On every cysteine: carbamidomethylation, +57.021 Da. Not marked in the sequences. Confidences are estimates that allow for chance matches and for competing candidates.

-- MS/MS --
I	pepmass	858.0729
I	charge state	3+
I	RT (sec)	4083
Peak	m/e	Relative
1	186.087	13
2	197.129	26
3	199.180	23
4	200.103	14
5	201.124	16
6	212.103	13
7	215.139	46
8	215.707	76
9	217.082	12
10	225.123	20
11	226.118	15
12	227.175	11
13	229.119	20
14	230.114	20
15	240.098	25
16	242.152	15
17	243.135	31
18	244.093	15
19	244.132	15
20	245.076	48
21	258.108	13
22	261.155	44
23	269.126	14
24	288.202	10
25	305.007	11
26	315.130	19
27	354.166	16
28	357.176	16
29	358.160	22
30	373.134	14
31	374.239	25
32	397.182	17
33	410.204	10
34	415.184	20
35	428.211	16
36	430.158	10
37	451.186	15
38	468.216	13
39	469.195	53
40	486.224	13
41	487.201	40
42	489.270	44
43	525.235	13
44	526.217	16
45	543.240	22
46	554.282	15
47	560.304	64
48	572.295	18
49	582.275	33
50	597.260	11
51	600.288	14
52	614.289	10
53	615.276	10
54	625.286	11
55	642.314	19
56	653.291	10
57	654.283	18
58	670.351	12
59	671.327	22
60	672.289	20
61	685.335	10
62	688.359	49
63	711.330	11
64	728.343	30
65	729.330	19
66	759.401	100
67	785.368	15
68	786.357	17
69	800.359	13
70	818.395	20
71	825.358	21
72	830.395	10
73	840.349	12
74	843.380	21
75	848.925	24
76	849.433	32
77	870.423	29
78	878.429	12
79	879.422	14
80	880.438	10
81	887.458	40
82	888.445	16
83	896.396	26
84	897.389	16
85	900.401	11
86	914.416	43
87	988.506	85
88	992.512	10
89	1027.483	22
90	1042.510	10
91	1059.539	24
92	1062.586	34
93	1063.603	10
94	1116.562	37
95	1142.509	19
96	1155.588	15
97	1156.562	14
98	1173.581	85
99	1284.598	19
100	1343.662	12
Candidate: ELEDLQDALDEQGGATQAQADLNK (secure)
Modified residues: none
Monoisotopic mass: 2571.1936 Da
Cleavages seen: 19 of 23
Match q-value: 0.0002
Precursor neutral mass: 2571.197 Da
Residues the ladder does not order: E1-L2, E3-D4, E11-Q12, N23-K24
Peak labels:
186.09	internal QG
200.10	internal QA
201.12	internal DL-CO
212.10	internal TQ-H2O
215.14	a2
217.08	internal ED-CO
225.12	b2-H2O
229.12	internal DL
230.11	internal TQ
240.10	internal EQ-H2O
242.15	internal LQ
243.14	b2
244.09	internal QD
244.13	y2-NH3
245.08	internal ED
258.11	internal EQ
261.16	y2
315.13	internal QDA
354.17	b3-H2O
357.18	internal DLQ
358.16	internal LED
373.13	internal DEQ
374.24	y3
415.18	internal DALD
428.21	internal LQDA
430.16	internal DEQG
469.20	b4-H2O
487.20	b4
489.27	y4
560.30	y5
572.30	a5
582.28	b5-H2O
600.29	b5
642.31	y13-H2O 2+
670.35	y6-H2O
671.33	y6-NH3
688.36	y6
728.34	b6
759.40	y7
825.36	b7-H2O
843.38	b7
870.42	y8-NH3
887.46	y8
896.40	b8-H2O
897.39	b8-NH3
914.42	b8
988.51	y9
1027.48	b9
1042.51	y10-NH3
1059.54	y10
1116.56	y11
1142.51	b10
1155.59	y12-H2O
1156.56	y12-NH3
1173.58	y12
1284.60	y13-NH3

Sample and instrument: Enzymatic digestion was performed using trypsin. Acquired on Q Exactive HF-X with HCD.